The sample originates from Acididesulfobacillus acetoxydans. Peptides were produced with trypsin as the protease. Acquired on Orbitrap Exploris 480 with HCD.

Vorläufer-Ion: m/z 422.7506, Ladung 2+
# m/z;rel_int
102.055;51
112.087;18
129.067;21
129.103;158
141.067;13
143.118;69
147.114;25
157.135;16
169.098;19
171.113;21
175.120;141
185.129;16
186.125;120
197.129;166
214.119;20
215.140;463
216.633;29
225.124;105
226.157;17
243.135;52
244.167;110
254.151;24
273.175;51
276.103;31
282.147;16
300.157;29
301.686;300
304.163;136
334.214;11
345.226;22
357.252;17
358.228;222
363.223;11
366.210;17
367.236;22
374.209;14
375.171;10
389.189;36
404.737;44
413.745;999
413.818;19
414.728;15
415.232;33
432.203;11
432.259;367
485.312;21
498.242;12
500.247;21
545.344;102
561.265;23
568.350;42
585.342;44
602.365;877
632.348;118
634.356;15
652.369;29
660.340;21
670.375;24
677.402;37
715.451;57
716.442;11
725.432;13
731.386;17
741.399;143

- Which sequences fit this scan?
  - ELGLKER - 0.99

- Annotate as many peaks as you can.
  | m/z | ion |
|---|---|
| 413.745 | precursor-H2O++ |
| 602.365 | y5 |
| 215.140 | a2 |
| 432.259 | y3 |
| 301.686 | y5++ |
| 358.228 | y6++ |
| 175.120 | y1 |
| 304.163 | y2 |
| 225.124 | b2-H2O |
| 545.344 | y4 |
| 143.118 | int. LG-CO |
| 715.451 | y6 |
| 243.135 | b2 |
| 102.055 | a1 |
| 273.175 | y4++ |
| 585.342 | y5-NH3 |
| 415.232 | y3-NH3 |
| 652.369 | b6-H2O |
| 300.157 | b3 |
| 670.375 | b6 |
| 171.113 | int. LG |
| 112.087 | immonium R-NH3 |
| 282.147 | b3-H2O |

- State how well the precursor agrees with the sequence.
  With a calculated m/z of 422.7480, the error comes to +6.2 ppm.